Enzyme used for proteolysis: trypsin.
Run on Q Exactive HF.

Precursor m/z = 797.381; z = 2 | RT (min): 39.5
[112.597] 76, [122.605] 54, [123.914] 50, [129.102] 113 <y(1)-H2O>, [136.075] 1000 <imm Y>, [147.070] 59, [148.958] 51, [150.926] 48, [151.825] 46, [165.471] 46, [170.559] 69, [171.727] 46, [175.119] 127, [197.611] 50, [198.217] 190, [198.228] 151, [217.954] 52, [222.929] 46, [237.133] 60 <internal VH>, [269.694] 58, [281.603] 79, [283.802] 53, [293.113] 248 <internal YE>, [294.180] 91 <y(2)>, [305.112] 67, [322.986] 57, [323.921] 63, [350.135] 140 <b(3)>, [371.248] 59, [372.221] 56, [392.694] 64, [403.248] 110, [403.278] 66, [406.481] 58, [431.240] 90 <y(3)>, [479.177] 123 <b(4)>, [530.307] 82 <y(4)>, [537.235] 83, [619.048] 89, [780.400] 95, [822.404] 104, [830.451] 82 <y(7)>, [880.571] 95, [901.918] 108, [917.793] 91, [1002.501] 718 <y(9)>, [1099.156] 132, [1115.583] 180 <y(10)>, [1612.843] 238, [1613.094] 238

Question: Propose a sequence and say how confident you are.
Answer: DAYELGDDGKVHFK
Est. probability: 98%
Alternative assignments: none

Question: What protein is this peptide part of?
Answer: Putative heat shock protein (G4V8X9), residues 246 to 259.

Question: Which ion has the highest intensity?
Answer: m/z 136.075 represents imm Y, namely the immonium ion of tyrosine.